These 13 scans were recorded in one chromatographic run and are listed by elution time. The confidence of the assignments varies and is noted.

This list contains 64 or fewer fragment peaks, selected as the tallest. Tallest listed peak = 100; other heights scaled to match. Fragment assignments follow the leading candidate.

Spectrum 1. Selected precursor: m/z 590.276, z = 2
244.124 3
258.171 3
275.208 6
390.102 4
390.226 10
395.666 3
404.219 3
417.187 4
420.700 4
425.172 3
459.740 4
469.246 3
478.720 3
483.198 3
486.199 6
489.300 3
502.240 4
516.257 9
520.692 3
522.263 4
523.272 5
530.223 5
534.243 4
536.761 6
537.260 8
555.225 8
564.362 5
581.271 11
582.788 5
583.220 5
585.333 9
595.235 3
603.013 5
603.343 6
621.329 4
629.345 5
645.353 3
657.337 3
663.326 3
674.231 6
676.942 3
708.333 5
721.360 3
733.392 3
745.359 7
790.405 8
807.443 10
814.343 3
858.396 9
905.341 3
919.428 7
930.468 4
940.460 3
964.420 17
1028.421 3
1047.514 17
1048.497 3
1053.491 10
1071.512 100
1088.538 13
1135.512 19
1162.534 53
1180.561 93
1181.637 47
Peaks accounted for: no assignments
Candidate sequences: not identified
Measured neutral mass: 1178.537 Da

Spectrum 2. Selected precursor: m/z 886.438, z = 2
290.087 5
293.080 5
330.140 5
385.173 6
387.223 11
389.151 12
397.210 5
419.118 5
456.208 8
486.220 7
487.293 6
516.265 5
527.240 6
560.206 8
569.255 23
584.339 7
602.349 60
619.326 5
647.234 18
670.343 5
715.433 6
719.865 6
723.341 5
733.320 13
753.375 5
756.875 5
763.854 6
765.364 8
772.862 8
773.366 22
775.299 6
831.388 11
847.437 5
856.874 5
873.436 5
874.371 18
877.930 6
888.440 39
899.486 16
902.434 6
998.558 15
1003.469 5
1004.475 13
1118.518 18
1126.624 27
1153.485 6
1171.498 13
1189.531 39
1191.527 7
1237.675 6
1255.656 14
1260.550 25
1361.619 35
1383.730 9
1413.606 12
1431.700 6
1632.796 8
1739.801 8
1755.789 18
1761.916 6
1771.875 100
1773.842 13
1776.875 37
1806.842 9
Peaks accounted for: no assignments
Candidate sequences: unidentified
Measured neutral mass: 1770.861 Da

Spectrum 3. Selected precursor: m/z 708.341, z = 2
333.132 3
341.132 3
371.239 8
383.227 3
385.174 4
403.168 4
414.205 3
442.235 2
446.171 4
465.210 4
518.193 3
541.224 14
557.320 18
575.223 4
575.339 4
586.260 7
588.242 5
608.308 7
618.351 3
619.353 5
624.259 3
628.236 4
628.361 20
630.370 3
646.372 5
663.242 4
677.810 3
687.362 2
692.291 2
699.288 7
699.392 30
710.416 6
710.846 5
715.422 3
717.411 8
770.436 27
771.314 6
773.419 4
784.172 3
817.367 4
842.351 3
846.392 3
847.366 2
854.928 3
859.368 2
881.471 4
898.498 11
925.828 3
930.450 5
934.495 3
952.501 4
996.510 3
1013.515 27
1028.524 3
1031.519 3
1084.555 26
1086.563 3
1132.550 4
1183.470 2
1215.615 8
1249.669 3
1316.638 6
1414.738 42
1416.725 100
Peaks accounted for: no assignments
Candidate sequences: none found
Measured neutral mass: 1414.667 Da

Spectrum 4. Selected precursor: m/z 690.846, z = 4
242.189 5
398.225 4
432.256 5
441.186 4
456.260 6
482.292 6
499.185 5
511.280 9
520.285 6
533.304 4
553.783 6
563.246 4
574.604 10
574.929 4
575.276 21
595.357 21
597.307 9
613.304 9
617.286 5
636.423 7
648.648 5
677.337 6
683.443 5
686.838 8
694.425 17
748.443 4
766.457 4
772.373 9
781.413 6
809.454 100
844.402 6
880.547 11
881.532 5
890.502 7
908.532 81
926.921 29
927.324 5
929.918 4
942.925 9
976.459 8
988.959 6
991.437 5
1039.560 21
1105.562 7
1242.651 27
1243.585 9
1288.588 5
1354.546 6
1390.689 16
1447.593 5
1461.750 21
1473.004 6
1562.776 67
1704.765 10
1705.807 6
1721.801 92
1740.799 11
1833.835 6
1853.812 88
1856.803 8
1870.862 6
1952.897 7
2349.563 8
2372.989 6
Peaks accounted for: 1721.801 [y14] | 574.604 [y14^3] | 926.921 [y15^2] | 976.459 [y16^2] | 595.357 [b5] | 694.425 [b6] | 809.454 [b7] | 1039.560 [b9] | 520.285 [b9^2] | 677.337 [b12^2] | 1243.585 [b21^2] | 1105.562 [y9-18] | 1704.765 [y14-17] | 890.502 [b8-18] | 511.280 [b9-18^2] | 242.189 [int LK]
Candidate sequences:
1. LVRPEVDVMC[Carbamidomethyl]T[Dehydrated]AFHDNEETFLKK, long shot, 15%
2. LVRPEVDVMC[Carbamidomethyl]TAFHDNEET[Dehydrated]FLKK, long shot, 10%
3. LVRPEVDVMC[Carbamidomethyl]TAFHD[Dehydrated]NEETFLKK, long shot, 5%
4. LVRPEVDVMC[Carbamidomethyl]TAFHDNE[Dehydrated]ETFLKK, long shot, 5%
5. something unlisted, likely, 65%
The doubt is over which residue is modified.
Measured neutral mass: 2759.355 Da

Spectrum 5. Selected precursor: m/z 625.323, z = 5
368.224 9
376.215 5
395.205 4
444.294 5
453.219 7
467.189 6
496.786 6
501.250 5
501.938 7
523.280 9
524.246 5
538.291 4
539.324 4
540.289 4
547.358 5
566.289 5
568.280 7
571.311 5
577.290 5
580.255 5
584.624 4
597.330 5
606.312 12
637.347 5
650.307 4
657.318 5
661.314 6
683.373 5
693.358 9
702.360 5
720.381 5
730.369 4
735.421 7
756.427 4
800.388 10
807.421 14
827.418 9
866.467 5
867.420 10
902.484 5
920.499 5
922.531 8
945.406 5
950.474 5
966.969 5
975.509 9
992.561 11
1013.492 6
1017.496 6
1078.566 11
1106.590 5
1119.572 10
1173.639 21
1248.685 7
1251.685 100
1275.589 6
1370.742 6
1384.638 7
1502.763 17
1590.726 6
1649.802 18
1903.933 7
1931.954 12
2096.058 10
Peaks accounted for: 720.381 [y6] | 807.421 [y7] | 920.499 [y8] | 1078.566 [y10] | 866.467 [b9] | 1173.639 [b12] | 1502.763 [b15] | 1649.802 [b16] | 395.205 [y7-18^2] | 902.484 [y8-18] | 966.969 [y18-17^2] | 467.189 [int HVDD]
Candidate sequences:
1. KVADALT[Dehydrated]NAVAHVDDM[Oxidation]PNALSALSDLHAHK, long shot, 20%
2. KVAD[Dehydrated]ALTNAVAHVDDM[Oxidation]PNALSALSDLHAHK, long shot, 15%
3. something unlisted, likely, 65%
The doubt is over which residue is modified.
Measured neutral mass: 3121.579 Da

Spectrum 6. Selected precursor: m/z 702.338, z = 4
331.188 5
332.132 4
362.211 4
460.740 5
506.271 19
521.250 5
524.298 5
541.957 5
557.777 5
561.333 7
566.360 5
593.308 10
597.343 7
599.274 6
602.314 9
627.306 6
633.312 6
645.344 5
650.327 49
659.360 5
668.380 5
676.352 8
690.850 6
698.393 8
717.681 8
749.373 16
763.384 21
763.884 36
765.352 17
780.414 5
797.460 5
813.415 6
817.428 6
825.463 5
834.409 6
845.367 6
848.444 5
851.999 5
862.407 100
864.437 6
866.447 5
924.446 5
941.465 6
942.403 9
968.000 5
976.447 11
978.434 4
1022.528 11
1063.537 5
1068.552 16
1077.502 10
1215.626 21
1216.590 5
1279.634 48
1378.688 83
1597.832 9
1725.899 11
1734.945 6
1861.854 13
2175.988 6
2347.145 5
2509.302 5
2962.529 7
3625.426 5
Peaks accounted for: 506.271 [y4] | 765.352 [y7] | 862.407 [y8] | 976.447 [y9] | 1077.502 [y10] | 593.308 [b4] | 650.327 [b5] | 627.306 [b10^2] | 845.367 [y8-17] | 633.312 [b5-17]
Candidate sequences:
1. [Carbamidomethyl]-YFKPGMPFDLMVFVTNPDGSPAYR, long shot, 20%
2. YFK[Carbamidomethyl]PGMPFDLMVFVTNPDGSPAYR, long shot, 10%
3. something unlisted, likely, 70%
The doubt is over which residue is modified.
Measured neutral mass: 2805.323 Da

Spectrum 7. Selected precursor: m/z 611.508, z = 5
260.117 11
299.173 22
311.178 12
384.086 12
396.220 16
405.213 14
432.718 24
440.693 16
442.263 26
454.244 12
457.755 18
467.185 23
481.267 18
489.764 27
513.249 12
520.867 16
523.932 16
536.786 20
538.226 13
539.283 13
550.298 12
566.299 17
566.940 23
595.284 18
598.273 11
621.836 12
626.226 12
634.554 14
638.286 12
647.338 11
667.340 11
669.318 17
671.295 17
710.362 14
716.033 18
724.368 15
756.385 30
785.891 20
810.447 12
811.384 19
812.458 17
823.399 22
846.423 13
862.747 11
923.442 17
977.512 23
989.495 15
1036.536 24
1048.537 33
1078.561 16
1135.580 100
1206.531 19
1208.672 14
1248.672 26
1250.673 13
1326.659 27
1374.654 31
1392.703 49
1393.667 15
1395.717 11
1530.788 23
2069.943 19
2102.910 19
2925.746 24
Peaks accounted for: 432.718 [y7^2] | 977.512 [y8] | 1048.537 [y9] | 1135.580 [y10] | 1248.672 [y11] | 1530.788 [y14] | 756.385 [b8] | 846.423 [y7-18] | 667.340 [b7-18] | 1374.654 [b14-18] | 396.220 [int PNAL] | 467.185 [int HVDD]
Candidate sequences:
1. VADALTNAVAHVDDMPNALSALSDLH[Carbamidomethyl]AHK, long shot, 15%
2. VADALTNAVAHVDDMPNALSALSDLHAH[Carbamidomethyl]K, long shot, 15%
3. VADALTNAVAHVDDMPNALSALSD[Carbamidomethyl]LHAHK, long shot, 5%
4. something unlisted, likely, 65%
The doubt is over which residue is modified.
Measured neutral mass: 3052.504 Da

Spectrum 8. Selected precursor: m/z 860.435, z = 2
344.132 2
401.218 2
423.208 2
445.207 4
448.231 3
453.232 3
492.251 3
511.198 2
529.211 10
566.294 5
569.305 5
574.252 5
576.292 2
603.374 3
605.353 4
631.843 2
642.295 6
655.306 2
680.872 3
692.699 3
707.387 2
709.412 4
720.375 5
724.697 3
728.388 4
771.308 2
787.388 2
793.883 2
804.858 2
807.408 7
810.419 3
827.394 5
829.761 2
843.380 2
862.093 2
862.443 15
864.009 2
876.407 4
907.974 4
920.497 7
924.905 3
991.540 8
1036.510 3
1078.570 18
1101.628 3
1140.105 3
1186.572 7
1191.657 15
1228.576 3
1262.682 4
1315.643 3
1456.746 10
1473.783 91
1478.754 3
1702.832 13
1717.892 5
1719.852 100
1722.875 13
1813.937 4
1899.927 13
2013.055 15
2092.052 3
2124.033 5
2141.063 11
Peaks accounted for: 605.353 [y5] | 720.375 [y6] | 807.408 [y7] | 920.497 [y8] | 991.540 [y9] | 1078.570 [y10] | 1191.657 [y11] | 1262.682 [y12] | 631.843 [y12^2] | 1473.783 [y14] | 344.132 [b3] | 529.211 [b5] | 642.295 [b6] | 1228.576 [b12] | 787.388 [b15^2] | 1456.746 [y14-17] | 728.388 [y14-18^2] | 511.198 [b5-18] | 1719.852 [precursor]
Candidate sequences:
1. DMPNALSALSDLHAHK, very likely, 90%
Elemental formula: C73H118N22O24S
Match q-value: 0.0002
Measured neutral mass: 1718.855 Da
Cleavage: one end was not made by the enzyme

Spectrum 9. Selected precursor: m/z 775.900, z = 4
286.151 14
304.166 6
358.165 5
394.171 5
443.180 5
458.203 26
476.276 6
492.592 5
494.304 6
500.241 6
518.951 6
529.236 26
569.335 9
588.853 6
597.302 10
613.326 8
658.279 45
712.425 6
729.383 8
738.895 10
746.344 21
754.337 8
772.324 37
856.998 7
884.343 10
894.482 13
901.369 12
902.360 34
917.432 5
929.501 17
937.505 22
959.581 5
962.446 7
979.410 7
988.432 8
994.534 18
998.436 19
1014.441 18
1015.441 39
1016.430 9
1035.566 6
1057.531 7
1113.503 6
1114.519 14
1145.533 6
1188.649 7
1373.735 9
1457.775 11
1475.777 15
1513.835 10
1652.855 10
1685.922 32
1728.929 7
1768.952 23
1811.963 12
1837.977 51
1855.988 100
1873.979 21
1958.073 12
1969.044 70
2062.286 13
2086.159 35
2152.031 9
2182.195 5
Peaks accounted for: 304.166 [y2] | 902.360 [y8] | 1015.441 [y9] | 1114.519 [y10] | 1475.777 [b13] | 492.592 [b13^3] | 1685.922 [b15] | 1873.979 [b17] | 937.505 [b17^2] | 2086.159 [b19] | 286.151 [y2-18] | 458.203 [y4-18] | 529.236 [y5-18] | 658.279 [y6-18] | 884.343 [y8-18] | 998.436 [y9-17] | 1145.533 [b10-17] | 1457.775 [b13-18] | 729.383 [b13-18^2] | 1768.952 [b16-18] | 1855.988 [b17-18] | 1969.044 [b18-18] | 2182.195 [b20-17]
Candidate sequences:
1. SILQMSLDHHIVTPLTSLVIEN[Ammonia-loss]EAGDER, long shot, 35%
2. something unlisted, likely, 65%
Measured neutral mass: 3099.571 Da

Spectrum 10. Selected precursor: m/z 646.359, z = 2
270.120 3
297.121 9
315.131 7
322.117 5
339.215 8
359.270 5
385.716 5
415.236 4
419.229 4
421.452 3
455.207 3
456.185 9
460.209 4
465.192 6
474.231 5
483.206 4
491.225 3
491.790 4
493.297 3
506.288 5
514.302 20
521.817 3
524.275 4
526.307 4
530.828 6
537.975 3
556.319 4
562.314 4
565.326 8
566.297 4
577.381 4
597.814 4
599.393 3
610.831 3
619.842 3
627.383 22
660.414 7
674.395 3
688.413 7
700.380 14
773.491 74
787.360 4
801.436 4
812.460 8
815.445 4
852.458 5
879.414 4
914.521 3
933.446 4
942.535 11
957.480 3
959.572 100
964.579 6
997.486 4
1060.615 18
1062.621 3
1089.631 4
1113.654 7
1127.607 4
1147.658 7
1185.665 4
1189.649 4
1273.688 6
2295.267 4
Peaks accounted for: 359.270 [y3] | 577.381 [y5] | 660.414 [y6] | 773.491 [y7] | 959.572 [y8] | 1060.615 [y9] | 1147.658 [y10] | 933.446 [b9] | 942.535 [y8-17] | 521.817 [y9-18^2] | 565.326 [y10-18^2] | 315.131 [b4-18] | 1127.607 [b11-18] | 415.236 [int LT[Dehydrated]AF]
Candidate sequences:
1. GSSTWLT[Dehydrated]AFVLK, very likely, 90%
Elemental formula: C62H94N14O16
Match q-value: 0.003
Measured neutral mass: 1290.703 Da

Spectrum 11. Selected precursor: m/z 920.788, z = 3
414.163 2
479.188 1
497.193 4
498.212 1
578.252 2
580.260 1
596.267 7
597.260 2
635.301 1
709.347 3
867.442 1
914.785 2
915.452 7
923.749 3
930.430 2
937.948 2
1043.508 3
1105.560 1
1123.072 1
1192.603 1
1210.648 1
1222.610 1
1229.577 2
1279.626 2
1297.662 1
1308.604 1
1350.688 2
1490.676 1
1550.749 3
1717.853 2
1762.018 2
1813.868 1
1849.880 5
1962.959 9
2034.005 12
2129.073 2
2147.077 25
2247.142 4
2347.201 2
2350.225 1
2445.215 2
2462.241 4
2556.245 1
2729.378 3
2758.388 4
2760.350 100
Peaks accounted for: 635.301 [y5] | 930.430 [y8] | 1043.508 [y9] | 1229.577 [y10] | 1550.749 [y13] | 1849.880 [y16] | 1962.959 [y17] | 2034.005 [y18] | 2147.077 [y19] | 2347.201 [y21] | 1222.610 [y22^2] | 414.163 [b4] | 1210.648 [b12] | 1297.662 [b13] | 1717.853 [b16] | 2129.073 [y19-18] | 497.193 [b5-18] | 596.267 [b6-18] | 597.260 [b6-17] | 709.347 [b7-18] | 1350.688 [b14-18] | 1105.560 [b21-17^2] | 914.785 [precursor-18^3] | 2760.350 [precursor]
Candidate sequences:
1. STQD[Dehydrated]TVIALDALSAYWIASHTTEER, toss-up, 55%
2. STQDT[Dehydrated]VIALDALSAYWIASHTTEER, long shot, 15%
3. ST[Dehydrated]QDTVIALDALSAYWIASHTTEER, long shot, 10%
4. S[Dehydrated]TQDTVIALDALSAYWIASHTTEER, long shot, 5%
The doubt is over which residue is modified.
Measured neutral mass: 2759.342 Da

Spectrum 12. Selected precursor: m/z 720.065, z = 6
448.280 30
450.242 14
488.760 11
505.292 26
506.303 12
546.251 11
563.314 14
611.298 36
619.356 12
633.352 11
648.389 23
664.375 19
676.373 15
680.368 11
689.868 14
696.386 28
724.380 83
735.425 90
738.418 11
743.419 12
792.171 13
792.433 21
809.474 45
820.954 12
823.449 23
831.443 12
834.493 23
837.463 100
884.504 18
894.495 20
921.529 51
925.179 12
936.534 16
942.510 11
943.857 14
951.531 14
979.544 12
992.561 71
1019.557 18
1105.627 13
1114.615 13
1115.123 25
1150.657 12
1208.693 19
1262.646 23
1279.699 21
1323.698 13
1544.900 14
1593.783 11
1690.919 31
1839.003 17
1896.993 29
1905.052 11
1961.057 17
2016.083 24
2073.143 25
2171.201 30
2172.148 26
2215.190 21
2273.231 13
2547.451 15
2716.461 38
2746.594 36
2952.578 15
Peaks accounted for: 448.280 [y4] | 648.389 [y6] | 735.425 [y7] | 834.493 [y8] | 921.529 [y9] | 992.561 [y10] | 1105.627 [y11] | 2171.201 [y21] | 2716.461 [y26] | 943.857 [y27^3] | 611.298 [b5] | 724.380 [b6] | 837.463 [b7] | 936.534 [b8] | 1150.657 [b10] | 884.504 [b16^2] | 1019.557 [b9-18] | 696.386 [a6] | 809.474 [a7]
Candidate sequences:
1. LLSHC[Carbamidomethyl]LLVTLAAH[Carbamidomethyl]LPAEFTPAVHASLDKFLASVSTVLTSK, long shot, 30%
2. something unlisted, likely, 70%
Measured neutral mass: 4314.346 Da

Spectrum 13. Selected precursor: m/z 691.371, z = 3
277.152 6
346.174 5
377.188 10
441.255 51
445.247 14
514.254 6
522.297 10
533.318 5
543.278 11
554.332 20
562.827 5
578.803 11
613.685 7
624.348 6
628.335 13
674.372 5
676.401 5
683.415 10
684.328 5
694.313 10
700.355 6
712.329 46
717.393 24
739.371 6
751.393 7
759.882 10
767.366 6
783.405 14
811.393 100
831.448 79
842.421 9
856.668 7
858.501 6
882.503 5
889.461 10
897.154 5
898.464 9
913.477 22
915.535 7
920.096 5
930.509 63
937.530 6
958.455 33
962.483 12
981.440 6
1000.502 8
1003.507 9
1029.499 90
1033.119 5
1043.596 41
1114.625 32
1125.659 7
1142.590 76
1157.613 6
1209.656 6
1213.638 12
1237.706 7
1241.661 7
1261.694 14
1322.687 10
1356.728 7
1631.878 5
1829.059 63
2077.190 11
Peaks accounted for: 441.255 [y3] | 554.332 [y4] | 717.393 [y5] | 831.448 [y6] | 930.509 [y7] | 1043.596 [y8] | 522.297 [y8^2] | 1114.625 [y9] | 1261.694 [y10] | 514.254 [b4] | 712.329 [b6] | 811.393 [b7] | 958.455 [b8] | 1029.499 [b9] | 1142.590 [b10] | 1241.661 [b11] | 759.882 [b13^2] | 277.152 [y2-17] | 913.477 [y7-17] | 694.313 [b6-18] | 684.328 [a6]
Candidate sequences:
1. ELDRDT[Dehydrated]VFALVNYIFFK, toss-up, 40%
2. ELDRD[Dehydrated]TVFALVNYIFFK, long shot, 25%
3. ELD[Dehydrated]RDTVFALVNYIFFK, long shot, 10%
4. E[Dehydrated]LDRDTVFALVNYIFFK, long shot, 10%
The doubt is over which residue is modified.
Measured neutral mass: 2071.091 Da

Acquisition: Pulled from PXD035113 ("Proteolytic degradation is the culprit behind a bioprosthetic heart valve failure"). This one is from Homo sapiens. Digestion was done with trypsin. The instrument used was maXis.